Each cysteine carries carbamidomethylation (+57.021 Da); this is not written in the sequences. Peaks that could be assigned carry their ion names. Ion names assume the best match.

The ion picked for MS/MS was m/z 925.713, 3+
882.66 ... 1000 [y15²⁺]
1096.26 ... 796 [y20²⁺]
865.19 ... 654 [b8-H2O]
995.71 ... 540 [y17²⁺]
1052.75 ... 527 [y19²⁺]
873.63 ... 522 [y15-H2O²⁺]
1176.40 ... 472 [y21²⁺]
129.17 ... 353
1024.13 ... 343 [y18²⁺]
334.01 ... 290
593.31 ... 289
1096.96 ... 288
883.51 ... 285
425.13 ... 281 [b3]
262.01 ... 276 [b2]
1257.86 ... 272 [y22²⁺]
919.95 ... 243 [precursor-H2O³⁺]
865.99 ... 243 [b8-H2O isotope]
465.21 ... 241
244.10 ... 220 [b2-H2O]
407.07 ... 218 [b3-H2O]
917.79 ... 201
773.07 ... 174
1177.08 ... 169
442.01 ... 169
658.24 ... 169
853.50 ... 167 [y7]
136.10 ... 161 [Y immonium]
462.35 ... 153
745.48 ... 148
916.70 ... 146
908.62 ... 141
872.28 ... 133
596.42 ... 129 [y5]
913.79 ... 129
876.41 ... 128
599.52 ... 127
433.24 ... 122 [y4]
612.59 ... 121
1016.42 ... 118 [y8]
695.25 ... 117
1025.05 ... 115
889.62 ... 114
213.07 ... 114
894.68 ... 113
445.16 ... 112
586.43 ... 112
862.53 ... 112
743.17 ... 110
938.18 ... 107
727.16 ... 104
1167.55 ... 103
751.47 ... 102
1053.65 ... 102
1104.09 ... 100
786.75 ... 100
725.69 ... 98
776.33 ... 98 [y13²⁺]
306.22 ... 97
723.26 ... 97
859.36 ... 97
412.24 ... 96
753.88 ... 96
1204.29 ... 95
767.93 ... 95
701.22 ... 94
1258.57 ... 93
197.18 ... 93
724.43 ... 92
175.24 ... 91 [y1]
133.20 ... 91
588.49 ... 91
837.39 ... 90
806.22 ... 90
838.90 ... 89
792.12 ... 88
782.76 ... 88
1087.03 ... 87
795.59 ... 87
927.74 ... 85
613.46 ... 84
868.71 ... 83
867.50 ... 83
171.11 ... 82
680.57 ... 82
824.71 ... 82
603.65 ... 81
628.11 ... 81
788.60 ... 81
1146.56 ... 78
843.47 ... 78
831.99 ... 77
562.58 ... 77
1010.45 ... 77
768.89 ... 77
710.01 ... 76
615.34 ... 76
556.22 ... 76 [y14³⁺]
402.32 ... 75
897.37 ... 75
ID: CTYCSGGPEPDFSTAEYEKYGSNR
ID confidence: 99%
Modifications: only the fixed ones | Elemental formula: C117H167N31O44S2 | Share of listed intensity explained: 45% | Cleavages seen: 14 of 23 | Organism: Methylorubrum extorquens | Observed mass: 2774.117 Da

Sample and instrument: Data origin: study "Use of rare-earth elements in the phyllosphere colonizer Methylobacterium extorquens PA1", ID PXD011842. Biological source: Methylorubrum extorquens PA1. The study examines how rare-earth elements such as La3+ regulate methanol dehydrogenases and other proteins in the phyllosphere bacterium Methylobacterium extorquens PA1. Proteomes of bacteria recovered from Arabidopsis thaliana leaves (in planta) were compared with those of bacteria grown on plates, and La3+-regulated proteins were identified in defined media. Recorded for this sample: strain: PA1; material: bacterial cells. Cleavage enzyme: trypsin. How were the spectra acquired? On Orbitrap Fusion, using HCD. Fragment tolerance: 0.5 m/z.